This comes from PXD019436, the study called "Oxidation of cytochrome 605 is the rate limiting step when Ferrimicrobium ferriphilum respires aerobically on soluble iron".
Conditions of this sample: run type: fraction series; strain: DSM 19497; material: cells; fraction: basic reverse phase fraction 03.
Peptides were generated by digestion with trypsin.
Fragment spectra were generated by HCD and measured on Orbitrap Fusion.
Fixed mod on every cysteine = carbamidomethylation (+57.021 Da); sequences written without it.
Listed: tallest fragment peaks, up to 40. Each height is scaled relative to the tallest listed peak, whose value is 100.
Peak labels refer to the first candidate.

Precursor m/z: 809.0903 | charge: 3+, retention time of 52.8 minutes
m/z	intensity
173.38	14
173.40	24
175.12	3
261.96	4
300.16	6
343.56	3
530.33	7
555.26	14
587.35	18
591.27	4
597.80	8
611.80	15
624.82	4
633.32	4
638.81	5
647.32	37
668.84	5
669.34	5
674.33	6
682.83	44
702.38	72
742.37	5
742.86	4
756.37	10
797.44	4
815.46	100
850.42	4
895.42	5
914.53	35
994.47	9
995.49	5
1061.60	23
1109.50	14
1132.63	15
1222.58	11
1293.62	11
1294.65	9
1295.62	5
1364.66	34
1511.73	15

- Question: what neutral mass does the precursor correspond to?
  2424.249 Da, found by subtracting 1.00728 from the m/z and multiplying the difference by 3.

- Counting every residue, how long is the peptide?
  23 residues long.

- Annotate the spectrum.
  815.46 (y7) | 702.38 (y6) | 682.83 (b14++) | 647.32 (b13++) | 914.53 (y8) | 1364.66 (b14) | 1061.60 (y9) | 587.35 (y5) | 1511.73 (b15) | 611.80 (b12++) | 1132.63 (y10) | 1109.50 (b11) | 555.26 (b11++) | 1293.62 (b13) | 1222.58 (b12) | 756.37 (b15++) | 994.47 (b10) | 530.33 (y4) | 674.33 (b14-NH3++) | 300.16 (int(DLA)) | 638.81 (b13-NH3++) | 175.12 (y1)

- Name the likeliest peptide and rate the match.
  N(deam)GSLAGWHAVDLAAFVIN(deam)GILER, 85%

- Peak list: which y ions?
  y1, y4, y5, y6, y7, y8, y9 and y10.

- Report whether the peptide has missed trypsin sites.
  No.